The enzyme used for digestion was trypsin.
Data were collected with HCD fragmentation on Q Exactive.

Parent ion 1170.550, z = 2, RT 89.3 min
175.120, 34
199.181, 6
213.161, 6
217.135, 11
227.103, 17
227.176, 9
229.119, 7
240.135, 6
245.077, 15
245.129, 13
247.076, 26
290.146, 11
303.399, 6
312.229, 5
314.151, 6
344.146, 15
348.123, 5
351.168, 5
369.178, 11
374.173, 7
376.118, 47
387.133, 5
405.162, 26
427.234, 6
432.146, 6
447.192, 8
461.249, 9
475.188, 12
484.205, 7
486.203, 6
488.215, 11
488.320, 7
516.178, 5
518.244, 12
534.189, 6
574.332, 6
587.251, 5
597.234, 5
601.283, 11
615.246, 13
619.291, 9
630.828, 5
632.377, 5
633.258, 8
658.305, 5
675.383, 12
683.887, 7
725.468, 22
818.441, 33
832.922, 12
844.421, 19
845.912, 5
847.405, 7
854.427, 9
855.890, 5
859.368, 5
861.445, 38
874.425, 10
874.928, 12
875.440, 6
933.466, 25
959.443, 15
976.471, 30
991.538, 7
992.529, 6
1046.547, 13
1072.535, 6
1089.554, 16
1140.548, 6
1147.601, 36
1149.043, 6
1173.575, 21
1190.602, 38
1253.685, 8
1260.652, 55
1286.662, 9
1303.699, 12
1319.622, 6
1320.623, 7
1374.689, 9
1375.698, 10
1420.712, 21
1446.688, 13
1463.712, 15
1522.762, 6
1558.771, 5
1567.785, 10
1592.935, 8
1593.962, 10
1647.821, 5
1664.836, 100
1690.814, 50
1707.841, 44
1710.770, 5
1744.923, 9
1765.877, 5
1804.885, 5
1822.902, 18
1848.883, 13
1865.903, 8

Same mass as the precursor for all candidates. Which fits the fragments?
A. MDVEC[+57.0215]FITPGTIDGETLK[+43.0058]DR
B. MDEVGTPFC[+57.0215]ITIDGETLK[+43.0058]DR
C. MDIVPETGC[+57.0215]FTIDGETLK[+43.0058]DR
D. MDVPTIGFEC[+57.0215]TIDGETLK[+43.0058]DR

B: MDEVGTPFC[+57.0215]ITIDGETLK[+43.0058]DR. Matched b and y ion counts: 13 for A, 19 for B, 10 for C and 10 for D.

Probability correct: 85%
Fragment ions: 1690.81 is y14-NH3+; 376.12 is b3+; 1707.84 is y14+; 1190.60 is y10+; 861.45 is y7+; 175.12 is y1+; 976.47 is y8+; 247.08 is b2+; 405.16 is int. PFC[+57.0215]; 933.47 is y16++; 1173.58 is y10-NH3+; 844.42 is y7-NH3+; 1089.55 is y9+; 245.08 is int. DE; 959.44 is y8-NH3+; 1463.71 is y12+; 344.15 is int. DEV; 1848.88 is y16-NH3+; 615.25 is b6-H2O+; 245.13 is int. PF; 1446.69 is y12-NH3+; 518.24 is int. PFC[+57.0215]I; 475.19 is b4+; 1303.70 is y11+; 675.38 is y5+; 290.15 is y2+; 217.14 is int. PF-CO; 1286.66 is y11-NH3+; 854.43 is y14++; 461.25 is y3+; 619.29 is int. PFC[+57.0215]IT; 447.19 is a4+; 633.26 is b6+; 1865.90 is y16+; 229.12 is int. EV; 574.33 is y4+; 1072.54 is y9-NH3+; 348.12 is a3+; 859.37 is b8-H2O+; 845.91 is y14-NH3++